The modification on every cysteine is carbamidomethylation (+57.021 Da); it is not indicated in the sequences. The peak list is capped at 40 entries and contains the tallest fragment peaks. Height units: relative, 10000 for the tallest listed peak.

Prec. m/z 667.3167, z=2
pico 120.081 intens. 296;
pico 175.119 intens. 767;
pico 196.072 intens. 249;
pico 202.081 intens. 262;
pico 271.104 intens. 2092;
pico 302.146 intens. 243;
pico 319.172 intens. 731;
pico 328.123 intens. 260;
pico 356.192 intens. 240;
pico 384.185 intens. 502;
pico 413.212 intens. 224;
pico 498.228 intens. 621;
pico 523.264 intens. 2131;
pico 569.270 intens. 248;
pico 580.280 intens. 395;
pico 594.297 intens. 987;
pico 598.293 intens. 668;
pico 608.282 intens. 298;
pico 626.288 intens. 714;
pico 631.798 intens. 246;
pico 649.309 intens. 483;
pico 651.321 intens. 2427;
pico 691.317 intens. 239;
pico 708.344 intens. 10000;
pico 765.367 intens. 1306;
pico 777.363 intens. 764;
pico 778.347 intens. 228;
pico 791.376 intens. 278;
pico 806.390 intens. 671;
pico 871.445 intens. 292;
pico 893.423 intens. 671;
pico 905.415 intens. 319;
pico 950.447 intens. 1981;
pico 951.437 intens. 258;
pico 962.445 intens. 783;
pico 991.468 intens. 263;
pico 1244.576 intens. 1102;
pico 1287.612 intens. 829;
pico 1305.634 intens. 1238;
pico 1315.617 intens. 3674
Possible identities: not identified

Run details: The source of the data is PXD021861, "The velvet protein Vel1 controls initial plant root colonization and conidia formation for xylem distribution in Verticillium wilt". The sample was taken from Verticillium dahliae JR2. Mycelium grown 72 h in potato dextrose medium; lysate GFP-Trap pull-down, glycine elution, chloroform-methanol precipitation, RapiGest, trypsin digestion, StageTip cleanup; nanoLC on PepMap C18 50 cm column, Q Exactive HF, HCD, label-free quantification. Conditions of this sample: strain: JR2; material: mycelium; medium: potato dextrose medium; time: 72 h growth; extract: GFP-Trap affinity pull-down. Cleaved with trypsin. The measurements were made on Q Exactive HF. The peak lists were processed by MaxQuant, which moves fragments of known charge to their 1+ m/z.